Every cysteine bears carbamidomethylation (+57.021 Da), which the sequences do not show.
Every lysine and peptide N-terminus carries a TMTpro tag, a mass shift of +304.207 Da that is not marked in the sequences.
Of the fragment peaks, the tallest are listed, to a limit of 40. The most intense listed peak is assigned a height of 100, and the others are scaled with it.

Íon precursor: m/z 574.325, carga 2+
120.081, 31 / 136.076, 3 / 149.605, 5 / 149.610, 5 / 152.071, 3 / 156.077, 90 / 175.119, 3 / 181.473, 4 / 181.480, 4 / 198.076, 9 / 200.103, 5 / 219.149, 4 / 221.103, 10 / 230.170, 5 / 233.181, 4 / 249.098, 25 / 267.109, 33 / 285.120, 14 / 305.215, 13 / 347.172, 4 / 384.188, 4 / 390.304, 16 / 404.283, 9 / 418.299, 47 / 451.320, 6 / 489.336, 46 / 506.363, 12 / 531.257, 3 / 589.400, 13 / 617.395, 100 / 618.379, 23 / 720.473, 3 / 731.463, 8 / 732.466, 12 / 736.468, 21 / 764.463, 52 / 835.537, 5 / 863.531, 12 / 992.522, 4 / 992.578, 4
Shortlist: {"LAQFVEH": "almost certain"}
Chemical formula: C47[13C]7H83N11[15N]2O14
Cleavages seen: 6 of 6
Cleavage: one end was not made by the enzyme
Residues the ladder does not order: none
Marked peaks: 156.077 [y1], 285.120 [y2], 384.188 [y3], 531.257 [y4], 418.299 [b1], 489.336 [b2], 617.395 [b3], 764.463 [b4], 863.531 [b5], 992.578 [b6], 267.109 [y2-H2O], 390.304 [a1], 589.400 [a3], 736.468 [a4], 835.537 [a5], 200.103 [internal AQ], 347.172 [internal AQF], 120.081 [imm(F)], 305.215 [tag ion]

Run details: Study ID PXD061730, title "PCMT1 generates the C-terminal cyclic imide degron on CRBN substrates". The study covers Homo sapiens and Mus musculus. Experimental condition: run type: fraction series; material: hippocampus; tmt channels: wild type and Crbn knockout mice (4 each); fraction: 10. Enzyme: trypsin. Fragment spectra were generated by HCD and measured on Orbitrap Eclipse.